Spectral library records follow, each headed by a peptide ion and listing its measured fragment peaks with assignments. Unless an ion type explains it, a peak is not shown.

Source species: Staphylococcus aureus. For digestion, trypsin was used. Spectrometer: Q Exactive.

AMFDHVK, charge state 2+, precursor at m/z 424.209
120.08 7 immonium F
129.10 3 y1-H2O
130.09 3 y1-NH3
147.11 5 y1
175.09 53 a2
203.08 10 b2
209.14 5 HV-CO internal
237.13 11 HV internal
246.18 8 y2
253.09 11 DH internal
323.17 6 y5(2+)
352.16 6 DHV internal
383.24 28 y3
400.16 53 FDH internal
480.26 4 y4-H2O
498.27 20 y4
499.23 27 FDHV internal
531.20 6 MFDH internal
627.32 13 y5-H2O
645.33 100 y5
776.37 27 y6
Confidence in the match: secure

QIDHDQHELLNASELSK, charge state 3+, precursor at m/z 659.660
129.10 17 y1-H2O
147.11 16 y1
214.15 37 a2
234.14 53 y2
339.17 17 b3-H2O
347.23 32 y3
563.30 26 y5
591.25 35 b5-H2O
609.26 16 b5
634.34 30 y6
653.66 56 prec-H2O(3+)
719.31 16 b6-H2O
737.32 17 b6
748.38 100 y7
856.37 43 b7-H2O
857.35 20 b7-NH3
861.47 84 y8
874.38 15 b7
974.55 66 y9
985.41 79 b8-H2O
986.40 19 b8-NH3
1003.42 50 b8
1098.49 46 b9-H2O
1103.59 34 y10
1116.51 22 b9
1240.65 19 y11
1326.61 26 b11-NH3
1350.70 17 y12-H2O
1397.64 20 b12-NH3
1620.79 17 y14
1735.82 34 y15
Confidence in the match: secure

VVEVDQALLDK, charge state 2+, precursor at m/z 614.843
147.11 3 y1
171.15 54 a2
199.14 31 b2
201.12 5 VE-CO internal
229.12 9 VE internal
244.09 4 DQ internal
262.14 8 y2
315.13 10 DQA internal
328.19 14 b3
343.16 4 VDQ internal
375.22 14 y3
414.20 3 VDQA internal
428.21 8 DQAL internal
488.31 16 y4
559.34 12 y5
669.39 3 y6-H2O
687.40 13 y6
802.43 40 y7
901.50 43 y8
1012.53 18 y9-H2O
1030.54 100 y9
1129.61 13 y10
Confidence in the match: secure

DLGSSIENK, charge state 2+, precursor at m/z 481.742
129.10 5 y1-H2O
147.11 2 y1
201.12 100 a2
229.12 17 b2
244.13 4 y2-NH3
261.16 16 y2
286.14 4 b3
345.18 2 LGSS internal
355.16 4 b4-H2O
358.68 2 y7-H2O(2+)
372.19 9 y3-H2O
390.20 8 y3
503.28 5 y4
590.31 9 y5
677.34 10 y6
716.36 8 y7-H2O
734.37 75 y7
Confidence in the match: secure

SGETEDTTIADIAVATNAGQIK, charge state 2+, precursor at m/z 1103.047
445.28 20 y4
504.19 19 b5
601.21 15 b6-H2O
619.22 14 b6
630.36 22 y6
720.26 16 b7
731.40 37 y7
802.44 97 y8
803.30 15 b8-H2O
821.32 20 b8
901.51 27 y9
916.39 23 b9-H2O
972.54 89 y10
1085.63 37 y11
1120.47 18 b11
1200.65 45 y12
1215.53 15 b12-H2O
1271.69 100 y13
1384.78 28 y14
1485.83 24 y15
1701.91 19 y17
Confidence in the match: secure